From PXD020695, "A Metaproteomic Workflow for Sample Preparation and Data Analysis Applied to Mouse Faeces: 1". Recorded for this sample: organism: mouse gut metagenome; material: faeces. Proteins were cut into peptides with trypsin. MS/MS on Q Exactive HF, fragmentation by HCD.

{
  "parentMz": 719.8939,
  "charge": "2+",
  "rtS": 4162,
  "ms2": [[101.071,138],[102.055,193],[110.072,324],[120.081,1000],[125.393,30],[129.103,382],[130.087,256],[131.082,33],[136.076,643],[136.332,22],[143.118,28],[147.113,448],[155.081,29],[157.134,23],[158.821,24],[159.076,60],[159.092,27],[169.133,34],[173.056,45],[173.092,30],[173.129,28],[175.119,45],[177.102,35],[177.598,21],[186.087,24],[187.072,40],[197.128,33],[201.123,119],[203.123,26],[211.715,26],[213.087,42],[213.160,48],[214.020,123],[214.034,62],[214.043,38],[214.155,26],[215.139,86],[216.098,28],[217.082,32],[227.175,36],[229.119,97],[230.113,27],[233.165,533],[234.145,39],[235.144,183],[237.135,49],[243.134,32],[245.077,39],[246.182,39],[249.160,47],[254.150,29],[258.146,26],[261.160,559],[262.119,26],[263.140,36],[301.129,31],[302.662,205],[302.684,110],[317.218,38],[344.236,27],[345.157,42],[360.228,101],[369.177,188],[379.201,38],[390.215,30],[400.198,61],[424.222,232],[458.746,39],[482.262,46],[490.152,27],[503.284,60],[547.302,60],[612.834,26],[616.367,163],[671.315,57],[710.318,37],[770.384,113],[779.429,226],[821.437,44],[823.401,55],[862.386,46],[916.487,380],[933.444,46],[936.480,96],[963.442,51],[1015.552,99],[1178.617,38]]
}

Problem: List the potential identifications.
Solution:
#1 FLYVHYLGEAVK, 0.99

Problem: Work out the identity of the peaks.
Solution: immonium E = 102.055, immonium H = 110.072, immonium F = 120.081, y1-H2O = 129.103, y1-NH3 = 130.087, immonium Y = 136.076, y1 = 147.113, GE-CO internal = 159.076, GE internal = 187.072, a2 = 233.165, YV-CO internal = 235.144, VH internal = 237.135, y2 = 246.182, b2 = 261.160, YV internal = 263.140, HY internal = 301.129, y3 = 317.218, y7(2+) = 390.215, YVH internal = 400.198, b3 = 424.222, y8(2+) = 458.746, y5 = 503.284, y6 = 616.367, y7 = 779.429, b6 = 823.401, y8 = 916.487, b7 = 936.480, y9 = 1015.552, y10 = 1178.617

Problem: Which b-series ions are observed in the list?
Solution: b2, b3, b6 and b7.

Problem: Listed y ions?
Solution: y1, y2, y3, y5, y6, y7, y8, y9 and y10.

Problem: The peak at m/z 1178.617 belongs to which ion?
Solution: Peak at m/z 1178.617, assigned y10: the last 10 residues (YVHYLGEAVK), charge 1+.